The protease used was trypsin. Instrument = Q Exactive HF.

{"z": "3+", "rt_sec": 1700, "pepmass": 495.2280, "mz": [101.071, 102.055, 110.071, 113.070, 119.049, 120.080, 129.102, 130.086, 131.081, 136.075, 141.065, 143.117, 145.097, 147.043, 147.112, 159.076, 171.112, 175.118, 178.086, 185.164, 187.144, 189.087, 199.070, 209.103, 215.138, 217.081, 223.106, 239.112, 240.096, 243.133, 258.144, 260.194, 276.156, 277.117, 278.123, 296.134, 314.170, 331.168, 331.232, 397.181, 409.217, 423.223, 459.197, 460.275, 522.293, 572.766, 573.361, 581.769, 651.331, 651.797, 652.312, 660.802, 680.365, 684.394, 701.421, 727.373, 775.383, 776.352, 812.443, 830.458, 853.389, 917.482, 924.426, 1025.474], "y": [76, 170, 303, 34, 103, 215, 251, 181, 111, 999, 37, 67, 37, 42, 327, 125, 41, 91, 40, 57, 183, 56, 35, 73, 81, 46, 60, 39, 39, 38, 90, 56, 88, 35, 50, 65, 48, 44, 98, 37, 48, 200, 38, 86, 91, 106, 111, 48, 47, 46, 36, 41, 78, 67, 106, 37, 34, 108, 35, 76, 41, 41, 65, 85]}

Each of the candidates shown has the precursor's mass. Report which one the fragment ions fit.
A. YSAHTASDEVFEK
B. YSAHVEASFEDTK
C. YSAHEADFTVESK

The answer is A, YSAHTASDEVFEK. A count of matched b and y ions gives 11 for A, 5 for B and 5 for C.

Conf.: almost certain, 99%
Annotated peaks: 136.075 = immonium Y, 147.112 = y_1, 110.071 = immonium H, 129.102 = y_1-H2O, 120.080 = immonium F, 423.223 = y_3, 130.086 = y_1-NH3, 102.055 = immonium E, 159.076 = internal SA, 131.081 = internal SA-CO, 572.766 = y_10-H2O^2, 522.293 = y_4, 258.144 = y_2-H2O, 276.156 = y_2, 1025.474 = y_9, 209.103 = internal AH, 924.426 = y_8, 296.134 = internal SAH, 223.106 = a_2, 278.123 = internal SAH-H2O, 581.769 = y_10^2, 651.331 = y_5, 651.797 = y_12-H2O^2, 853.389 = y_7, 660.802 = y_12^2, 239.112 = internal HT, 459.197 = b_4, 141.065 = internal SA-H2O, 397.181 = internal SAHT, 277.117 = internal FE